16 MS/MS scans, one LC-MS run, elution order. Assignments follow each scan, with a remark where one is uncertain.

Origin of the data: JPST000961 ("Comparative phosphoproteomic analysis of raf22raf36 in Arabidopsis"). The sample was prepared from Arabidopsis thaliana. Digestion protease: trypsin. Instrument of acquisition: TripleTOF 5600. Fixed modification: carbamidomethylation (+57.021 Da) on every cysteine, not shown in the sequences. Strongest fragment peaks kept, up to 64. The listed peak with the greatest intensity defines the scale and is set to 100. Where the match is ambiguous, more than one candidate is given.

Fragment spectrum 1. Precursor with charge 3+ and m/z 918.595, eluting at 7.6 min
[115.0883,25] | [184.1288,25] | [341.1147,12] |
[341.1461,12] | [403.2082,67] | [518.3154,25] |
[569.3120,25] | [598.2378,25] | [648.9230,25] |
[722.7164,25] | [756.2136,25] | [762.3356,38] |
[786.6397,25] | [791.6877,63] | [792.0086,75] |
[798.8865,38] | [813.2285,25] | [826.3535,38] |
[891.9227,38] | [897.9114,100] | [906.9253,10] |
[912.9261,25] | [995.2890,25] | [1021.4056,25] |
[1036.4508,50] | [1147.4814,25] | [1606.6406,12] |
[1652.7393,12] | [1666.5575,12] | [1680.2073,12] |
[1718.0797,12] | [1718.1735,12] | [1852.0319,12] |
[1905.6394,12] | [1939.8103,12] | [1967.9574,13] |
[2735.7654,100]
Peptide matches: none found

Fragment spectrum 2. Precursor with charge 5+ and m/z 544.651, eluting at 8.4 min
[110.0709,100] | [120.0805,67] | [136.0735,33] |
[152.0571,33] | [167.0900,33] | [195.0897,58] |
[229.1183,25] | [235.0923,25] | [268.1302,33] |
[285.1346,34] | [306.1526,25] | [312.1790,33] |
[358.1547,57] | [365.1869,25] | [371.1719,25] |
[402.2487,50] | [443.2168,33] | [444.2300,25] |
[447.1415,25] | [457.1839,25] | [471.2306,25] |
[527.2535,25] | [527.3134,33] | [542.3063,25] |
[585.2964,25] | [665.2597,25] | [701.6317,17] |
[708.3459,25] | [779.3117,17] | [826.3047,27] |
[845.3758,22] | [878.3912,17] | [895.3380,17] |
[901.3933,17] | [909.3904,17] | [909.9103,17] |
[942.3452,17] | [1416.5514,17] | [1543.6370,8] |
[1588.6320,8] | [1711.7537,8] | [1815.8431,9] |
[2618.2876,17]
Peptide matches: no peptide assigned

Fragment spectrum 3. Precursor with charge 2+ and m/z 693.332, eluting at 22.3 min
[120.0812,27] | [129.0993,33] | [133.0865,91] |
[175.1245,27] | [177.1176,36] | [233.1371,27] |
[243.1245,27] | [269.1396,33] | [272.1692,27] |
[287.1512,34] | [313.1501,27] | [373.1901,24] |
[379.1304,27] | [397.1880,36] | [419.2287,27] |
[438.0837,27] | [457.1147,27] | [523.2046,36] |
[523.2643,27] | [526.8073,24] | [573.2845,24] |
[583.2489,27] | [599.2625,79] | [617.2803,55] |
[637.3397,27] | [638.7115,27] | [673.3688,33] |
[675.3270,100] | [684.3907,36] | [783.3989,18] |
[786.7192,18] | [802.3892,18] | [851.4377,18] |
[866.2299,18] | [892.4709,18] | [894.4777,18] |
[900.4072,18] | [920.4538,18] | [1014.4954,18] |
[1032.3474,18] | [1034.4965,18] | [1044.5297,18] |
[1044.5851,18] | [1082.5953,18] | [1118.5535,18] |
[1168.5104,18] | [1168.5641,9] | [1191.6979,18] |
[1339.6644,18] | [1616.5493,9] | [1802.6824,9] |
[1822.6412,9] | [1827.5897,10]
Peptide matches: not identified

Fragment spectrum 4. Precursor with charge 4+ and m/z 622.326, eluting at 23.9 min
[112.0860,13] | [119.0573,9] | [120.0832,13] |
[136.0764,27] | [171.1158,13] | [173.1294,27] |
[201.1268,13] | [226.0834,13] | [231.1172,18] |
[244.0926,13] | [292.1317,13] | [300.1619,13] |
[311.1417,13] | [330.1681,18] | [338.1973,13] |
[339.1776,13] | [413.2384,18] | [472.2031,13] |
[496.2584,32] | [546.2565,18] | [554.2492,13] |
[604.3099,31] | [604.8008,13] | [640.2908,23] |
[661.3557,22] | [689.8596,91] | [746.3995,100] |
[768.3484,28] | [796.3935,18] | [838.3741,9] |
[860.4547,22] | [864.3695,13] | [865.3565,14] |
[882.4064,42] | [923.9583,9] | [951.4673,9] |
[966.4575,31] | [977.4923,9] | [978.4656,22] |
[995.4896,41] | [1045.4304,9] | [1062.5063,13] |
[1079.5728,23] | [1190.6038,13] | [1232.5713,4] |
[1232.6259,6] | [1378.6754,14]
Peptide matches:
1. SLEFYQNILGLEINEARPHDK [firm, 99%]
Theoretical neutral mass: 2485.2601 Da | Share of listed intensity explained: 70% | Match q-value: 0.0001 | Residues whose order the peaks leave open: S1-L2, F4-Y5, N14-R17, P18-K21
Ions assigned:
- 496.2584: y4
- 966.4575: y8
- 1079.5728: y9
- 604.8008: y10^2
- 661.3557: y11^2
- 689.8596: y12^2
- 746.3995: y13^2
- 201.1268: b2
- 330.1681: b3
- 640.2908: b5
- 768.3484: b6
- 882.4064: b7
- 995.4896: b8
- 1190.6038: y10-18
- 865.3565: b7-17
- 977.4923: b8-18
- 978.4656: b8-17
- 173.1294: a2
- 171.1158: internal LG
- 226.0834: internal NE-18
- 244.0926: internal NE
- 292.1317: internal YQ
- 311.1417: internal FY
- 112.0860: immonium R-17
- 120.0832: immonium F
- 136.0764: immonium Y

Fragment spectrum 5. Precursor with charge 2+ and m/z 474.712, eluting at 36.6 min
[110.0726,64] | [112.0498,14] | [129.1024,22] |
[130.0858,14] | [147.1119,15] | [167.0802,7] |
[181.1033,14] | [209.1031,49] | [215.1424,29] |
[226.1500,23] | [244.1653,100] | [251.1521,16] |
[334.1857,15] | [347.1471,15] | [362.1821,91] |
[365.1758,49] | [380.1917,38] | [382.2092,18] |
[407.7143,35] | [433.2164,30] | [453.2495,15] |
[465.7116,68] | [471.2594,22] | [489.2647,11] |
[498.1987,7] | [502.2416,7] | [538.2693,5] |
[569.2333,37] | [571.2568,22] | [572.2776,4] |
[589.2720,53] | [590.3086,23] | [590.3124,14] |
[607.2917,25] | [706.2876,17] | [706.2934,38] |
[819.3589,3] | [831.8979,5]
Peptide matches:
1. ELHASS(+79.97)PK [good, 95%]
Theoretical neutral mass: 947.4114 Da | Share of listed intensity explained: 65% | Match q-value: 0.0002 | Residues whose order the peaks leave open: E1-L2
Ions assigned:
- 147.1119: y1
- 244.1653: y2
- 498.1987: y4
- 569.2333: y5
- 706.2934: y6
- 380.1917: b3
- 538.2693: b5
- 129.1024: y1-18
- 130.0858: y1-17
- 471.2594: y5-98
- 362.1821: b3-18
- 433.2164: b4-18
- 607.2917: b6-98
- 215.1424: a2
- 465.7116: prec-18^2
- 209.1031: internal HA
- 251.1521: internal LH
- 110.0726: immonium H

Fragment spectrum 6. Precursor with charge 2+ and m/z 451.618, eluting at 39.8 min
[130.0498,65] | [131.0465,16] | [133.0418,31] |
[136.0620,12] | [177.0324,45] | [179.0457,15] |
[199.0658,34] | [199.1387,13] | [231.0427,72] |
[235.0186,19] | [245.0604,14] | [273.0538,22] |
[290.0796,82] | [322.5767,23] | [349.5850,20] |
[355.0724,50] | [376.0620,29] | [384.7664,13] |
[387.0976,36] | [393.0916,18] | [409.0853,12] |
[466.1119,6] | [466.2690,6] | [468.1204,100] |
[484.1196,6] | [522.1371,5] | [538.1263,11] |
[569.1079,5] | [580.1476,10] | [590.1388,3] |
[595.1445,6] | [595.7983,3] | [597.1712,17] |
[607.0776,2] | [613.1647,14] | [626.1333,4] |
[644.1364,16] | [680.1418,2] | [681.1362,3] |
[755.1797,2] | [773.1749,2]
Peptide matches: no peptide assigned

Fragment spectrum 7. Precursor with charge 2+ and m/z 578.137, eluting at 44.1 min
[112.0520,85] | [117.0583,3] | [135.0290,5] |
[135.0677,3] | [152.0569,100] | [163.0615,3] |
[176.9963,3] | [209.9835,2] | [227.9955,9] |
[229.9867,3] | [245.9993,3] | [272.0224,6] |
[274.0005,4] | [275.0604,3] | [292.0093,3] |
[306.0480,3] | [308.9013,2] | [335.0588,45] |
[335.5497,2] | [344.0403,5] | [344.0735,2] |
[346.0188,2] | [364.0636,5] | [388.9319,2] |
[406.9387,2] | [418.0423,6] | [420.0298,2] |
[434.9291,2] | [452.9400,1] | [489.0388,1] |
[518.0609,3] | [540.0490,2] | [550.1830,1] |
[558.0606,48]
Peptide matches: none found

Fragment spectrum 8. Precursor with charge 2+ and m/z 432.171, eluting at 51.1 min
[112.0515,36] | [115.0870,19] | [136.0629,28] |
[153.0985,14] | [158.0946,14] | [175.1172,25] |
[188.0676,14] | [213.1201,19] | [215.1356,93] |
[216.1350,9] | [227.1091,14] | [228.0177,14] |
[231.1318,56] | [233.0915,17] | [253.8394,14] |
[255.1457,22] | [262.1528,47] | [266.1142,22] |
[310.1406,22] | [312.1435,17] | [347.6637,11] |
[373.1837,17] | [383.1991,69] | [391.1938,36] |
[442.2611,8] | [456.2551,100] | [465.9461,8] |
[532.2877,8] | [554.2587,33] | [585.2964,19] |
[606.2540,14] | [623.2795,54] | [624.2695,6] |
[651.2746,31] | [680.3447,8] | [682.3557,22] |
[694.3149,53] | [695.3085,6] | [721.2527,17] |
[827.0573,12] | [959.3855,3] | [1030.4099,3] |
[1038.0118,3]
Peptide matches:
1. AAS(+79.97)YESR [firm, 99%]
Theoretical neutral mass: 862.3222 Da | Share of listed intensity explained: 32% | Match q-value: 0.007 | Residues whose order the peaks leave open: none
Ions assigned:
- 175.1172: y1
- 262.1528: y2
- 391.1938: y3
- 554.2587: y4
- 721.2527: y5
- 158.0946: y1-17
- 373.1837: y3-18
- 623.2795: y5-98
- 312.1435: y5-98^2
- 694.3149: y6-98
- 347.6637: y6-98^2
- 115.0870: a2

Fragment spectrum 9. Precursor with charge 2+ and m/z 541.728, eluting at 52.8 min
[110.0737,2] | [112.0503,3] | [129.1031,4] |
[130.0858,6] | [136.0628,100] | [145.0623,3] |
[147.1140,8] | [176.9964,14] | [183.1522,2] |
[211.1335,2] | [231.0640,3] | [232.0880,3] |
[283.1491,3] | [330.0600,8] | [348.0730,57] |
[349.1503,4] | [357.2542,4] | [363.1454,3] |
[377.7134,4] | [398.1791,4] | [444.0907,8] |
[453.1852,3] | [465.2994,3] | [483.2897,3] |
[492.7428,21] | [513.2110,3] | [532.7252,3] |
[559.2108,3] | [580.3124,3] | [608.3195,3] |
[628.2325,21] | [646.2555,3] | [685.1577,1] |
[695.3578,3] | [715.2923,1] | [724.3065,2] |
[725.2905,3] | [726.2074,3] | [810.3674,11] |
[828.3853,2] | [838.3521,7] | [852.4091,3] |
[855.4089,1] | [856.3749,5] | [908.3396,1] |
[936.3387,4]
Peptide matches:
1. DDDRGS(+79.97)PLK [good, 95%]
Theoretical neutral mass: 1081.4441 Da | Share of listed intensity explained: 27% | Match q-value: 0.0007 | Residues whose order the peaks leave open: D3-G5, P7-L8
Ions assigned:
- 147.1140: y1
- 357.2542: y3
- 852.4091: y7
- 231.0640: b2
- 559.2108: b5
- 726.2074: b6
- 936.3387: b8
- 129.1031: y1-18
- 130.0858: y1-17
- 483.2897: y5-98
- 377.7134: y7-98^2
- 628.2325: b6-98
- 725.2905: b7-98
- 363.1454: b7-98^2
- 492.7428: prec-98^2
- 532.7252: prec-18^2

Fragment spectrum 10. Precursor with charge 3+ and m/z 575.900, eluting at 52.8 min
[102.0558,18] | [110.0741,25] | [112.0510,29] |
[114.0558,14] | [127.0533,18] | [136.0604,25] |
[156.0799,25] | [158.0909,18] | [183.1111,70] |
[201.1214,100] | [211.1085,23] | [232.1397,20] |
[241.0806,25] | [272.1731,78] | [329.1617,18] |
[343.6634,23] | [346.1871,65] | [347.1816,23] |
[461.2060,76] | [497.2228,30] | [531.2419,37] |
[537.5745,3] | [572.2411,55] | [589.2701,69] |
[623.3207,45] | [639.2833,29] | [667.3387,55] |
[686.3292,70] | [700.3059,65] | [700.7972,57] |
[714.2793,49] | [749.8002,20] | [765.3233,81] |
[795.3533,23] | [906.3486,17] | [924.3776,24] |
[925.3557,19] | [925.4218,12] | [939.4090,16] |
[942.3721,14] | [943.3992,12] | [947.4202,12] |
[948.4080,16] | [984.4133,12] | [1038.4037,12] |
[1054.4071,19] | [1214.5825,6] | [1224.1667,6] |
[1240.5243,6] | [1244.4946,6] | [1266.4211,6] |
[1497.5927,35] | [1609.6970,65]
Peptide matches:
1. EVGSDRDGGS(+79.97)PQDNGR [tentative, 45%]
2. EVGS(+79.97)DRDGGSPQDNGR [tentative, 45%]
The peaks do not settle the modification site.
Ions assigned under the best match:
- 232.1397: y2
- 346.1871: y3
- 461.2060: y4
- 589.2701: y5
- 686.3292: y6
- 343.6634: y6^2
- 1497.5927: y14
- 158.0909: y1-17
- 329.1617: y3-17
- 572.2411: y5-17
- 984.4133: y10-98
- 700.3059: y14-98^2
- 211.1085: b2-18
- 102.0558: a1
- 201.1214: a2

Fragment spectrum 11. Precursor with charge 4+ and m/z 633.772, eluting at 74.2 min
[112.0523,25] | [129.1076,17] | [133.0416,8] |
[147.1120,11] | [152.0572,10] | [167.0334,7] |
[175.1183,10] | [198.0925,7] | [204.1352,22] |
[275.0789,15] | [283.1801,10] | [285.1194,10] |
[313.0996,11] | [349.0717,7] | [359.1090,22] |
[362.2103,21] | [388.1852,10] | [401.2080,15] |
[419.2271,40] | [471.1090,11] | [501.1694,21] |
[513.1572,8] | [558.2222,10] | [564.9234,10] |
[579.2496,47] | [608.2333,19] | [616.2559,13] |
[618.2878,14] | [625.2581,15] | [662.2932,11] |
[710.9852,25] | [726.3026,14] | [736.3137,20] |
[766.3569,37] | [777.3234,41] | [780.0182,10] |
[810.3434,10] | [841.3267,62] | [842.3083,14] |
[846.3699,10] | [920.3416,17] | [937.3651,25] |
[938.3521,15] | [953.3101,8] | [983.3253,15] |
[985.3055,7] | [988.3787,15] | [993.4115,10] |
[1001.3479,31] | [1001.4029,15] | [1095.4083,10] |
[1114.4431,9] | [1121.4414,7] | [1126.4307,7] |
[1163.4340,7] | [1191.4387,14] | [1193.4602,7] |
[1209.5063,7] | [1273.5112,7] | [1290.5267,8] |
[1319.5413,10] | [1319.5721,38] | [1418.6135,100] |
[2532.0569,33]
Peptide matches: unknown

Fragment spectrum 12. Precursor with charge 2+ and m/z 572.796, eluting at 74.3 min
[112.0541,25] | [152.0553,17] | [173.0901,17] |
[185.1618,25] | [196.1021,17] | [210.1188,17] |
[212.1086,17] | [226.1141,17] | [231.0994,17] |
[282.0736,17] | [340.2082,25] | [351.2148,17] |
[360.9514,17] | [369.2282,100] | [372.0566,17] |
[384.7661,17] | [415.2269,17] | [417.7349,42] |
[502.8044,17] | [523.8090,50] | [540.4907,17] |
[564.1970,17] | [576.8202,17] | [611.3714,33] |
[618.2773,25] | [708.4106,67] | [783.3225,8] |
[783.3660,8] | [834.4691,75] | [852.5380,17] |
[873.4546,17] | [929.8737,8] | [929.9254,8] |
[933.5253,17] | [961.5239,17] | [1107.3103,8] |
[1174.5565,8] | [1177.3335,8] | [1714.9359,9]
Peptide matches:
1. LVGS(+79.97)PNKPPR [good, 95%]
Theoretical neutral mass: 1143.5802 Da | Share of listed intensity explained: 48% | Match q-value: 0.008 | Residues whose order the peaks leave open: L1-S4, N6-K7, P8-R10
Ions assigned:
- 369.2282: y3
- 611.3714: y5
- 708.4106: y6
- 351.2148: y3-18
- 834.4691: y8-98
- 417.7349: y8-98^2
- 933.5253: y9-98
- 185.1618: a2
- 523.8090: prec-98^2

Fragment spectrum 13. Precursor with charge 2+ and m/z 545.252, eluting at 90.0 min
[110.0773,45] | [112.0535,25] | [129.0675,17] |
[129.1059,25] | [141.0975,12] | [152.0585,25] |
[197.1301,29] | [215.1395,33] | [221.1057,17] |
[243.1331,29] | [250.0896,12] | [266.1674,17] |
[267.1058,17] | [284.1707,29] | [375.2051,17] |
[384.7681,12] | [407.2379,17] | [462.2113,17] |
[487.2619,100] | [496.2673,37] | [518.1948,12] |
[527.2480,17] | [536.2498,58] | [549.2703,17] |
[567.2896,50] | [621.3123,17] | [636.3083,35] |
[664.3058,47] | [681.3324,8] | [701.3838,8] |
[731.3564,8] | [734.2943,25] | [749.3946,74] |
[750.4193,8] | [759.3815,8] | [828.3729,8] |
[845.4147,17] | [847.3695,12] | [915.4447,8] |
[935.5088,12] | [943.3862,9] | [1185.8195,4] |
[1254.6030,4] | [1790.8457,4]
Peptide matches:
1. EIIS(+79.97)PGEHK [good, 90%]
Theoretical neutral mass: 1088.4903 Da | Share of listed intensity explained: 46% | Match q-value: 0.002 | Residues whose order the peaks leave open: E1-I2, P5-E7
Ions assigned:
- 284.1707: y2
- 567.2896: y5
- 734.2943: y6
- 847.3695: y7
- 243.1331: b2
- 943.3862: b8
- 549.2703: y5-18
- 636.3083: y6-98
- 749.3946: y7-98
- 375.2051: y7-98^2
- 845.4147: b8-98
- 215.1395: a2
- 496.2673: prec-98^2
- 536.2498: prec-18^2
- 267.1058: internal EH

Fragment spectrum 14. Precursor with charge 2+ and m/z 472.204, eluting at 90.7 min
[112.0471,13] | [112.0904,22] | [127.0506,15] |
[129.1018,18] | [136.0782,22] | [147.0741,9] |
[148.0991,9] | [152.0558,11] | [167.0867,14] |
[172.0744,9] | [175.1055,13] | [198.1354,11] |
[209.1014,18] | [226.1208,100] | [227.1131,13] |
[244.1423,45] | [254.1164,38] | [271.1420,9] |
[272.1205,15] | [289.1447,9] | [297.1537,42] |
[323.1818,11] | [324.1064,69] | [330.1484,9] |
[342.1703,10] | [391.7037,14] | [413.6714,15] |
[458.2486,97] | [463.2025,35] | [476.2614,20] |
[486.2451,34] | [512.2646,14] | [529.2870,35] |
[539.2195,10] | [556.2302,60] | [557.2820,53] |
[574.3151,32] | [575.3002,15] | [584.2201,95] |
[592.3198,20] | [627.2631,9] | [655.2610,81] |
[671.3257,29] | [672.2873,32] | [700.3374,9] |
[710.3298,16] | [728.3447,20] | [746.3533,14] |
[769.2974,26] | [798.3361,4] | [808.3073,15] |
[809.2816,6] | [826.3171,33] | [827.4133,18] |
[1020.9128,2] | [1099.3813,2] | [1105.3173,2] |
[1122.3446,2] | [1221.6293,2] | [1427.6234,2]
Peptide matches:
1. RS(+79.97)PYANGV [firm, 99%]
Theoretical neutral mass: 942.3960 Da | Share of listed intensity explained: 41% | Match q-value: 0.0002 | Residues whose order the peaks leave open: R1-S2, P3-Y4
Ions assigned:
- 175.1055: y2
- 324.1064: b2
- 584.2201: b4
- 655.2610: b5
- 769.2974: b6
- 826.3171: b7
- 413.6714: b7^2
- 272.1205: y3-17
- 323.1818: b3-98
- 486.2451: b4-98
- 557.2820: b5-98
- 671.3257: b6-98
- 728.3447: b7-98
- 808.3073: b7-18
- 809.2816: b7-17
- 627.2631: a5
- 463.2025: prec-18^2
- 136.0782: immonium Y

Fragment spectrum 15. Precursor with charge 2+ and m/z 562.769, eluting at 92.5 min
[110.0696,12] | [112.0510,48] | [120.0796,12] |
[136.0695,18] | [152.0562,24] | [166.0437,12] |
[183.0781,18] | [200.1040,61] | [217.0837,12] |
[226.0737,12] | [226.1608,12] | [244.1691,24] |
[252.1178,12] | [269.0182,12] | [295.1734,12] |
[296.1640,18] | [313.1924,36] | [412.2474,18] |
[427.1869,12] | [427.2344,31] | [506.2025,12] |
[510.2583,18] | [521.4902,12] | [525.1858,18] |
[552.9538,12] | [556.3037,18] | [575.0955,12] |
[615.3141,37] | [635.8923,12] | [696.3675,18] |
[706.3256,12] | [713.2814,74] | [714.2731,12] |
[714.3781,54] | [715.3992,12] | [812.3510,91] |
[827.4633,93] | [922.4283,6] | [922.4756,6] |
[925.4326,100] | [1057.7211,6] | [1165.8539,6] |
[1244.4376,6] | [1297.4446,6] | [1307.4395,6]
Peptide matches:
1. AQLVST(+79.97)GGSPK [fair, 70%]
2. AQLVS(+79.97)TGGSPK [speculative, 25%]
3. AQLVSTGGS(+79.97)PK [speculative, 5%]
The peaks do not settle the modification site.
Ions assigned under the best match:
- 244.1691: y2
- 713.2814: y7
- 812.3510: y8
- 925.4326: y9
- 200.1040: b2
- 313.1924: b3
- 412.2474: b4
- 427.2344: y5-18
- 615.3141: y7-98
- 714.3781: y8-98
- 827.4633: y9-98
- 183.0781: b2-17
- 295.1734: b3-18
- 296.1640: b3-17
- 696.3675: b8-98

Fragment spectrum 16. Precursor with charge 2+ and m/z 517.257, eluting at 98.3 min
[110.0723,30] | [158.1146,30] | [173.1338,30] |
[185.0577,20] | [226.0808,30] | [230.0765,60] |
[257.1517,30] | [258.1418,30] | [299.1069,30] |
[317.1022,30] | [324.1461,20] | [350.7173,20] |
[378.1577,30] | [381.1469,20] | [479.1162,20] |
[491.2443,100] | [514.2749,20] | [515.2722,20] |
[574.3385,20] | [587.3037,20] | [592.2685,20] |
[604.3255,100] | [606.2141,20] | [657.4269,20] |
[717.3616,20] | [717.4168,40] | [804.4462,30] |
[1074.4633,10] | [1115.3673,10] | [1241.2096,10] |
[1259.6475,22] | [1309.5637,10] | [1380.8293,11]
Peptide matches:
1. DNSLISEQK [fair, 80%]
Ions assigned:
- 491.2443: y4
- 604.3255: y5
- 717.4168: y6
- 804.4462: y7
- 230.0765: b2
- 258.1418: y2-17
- 587.3037: y5-17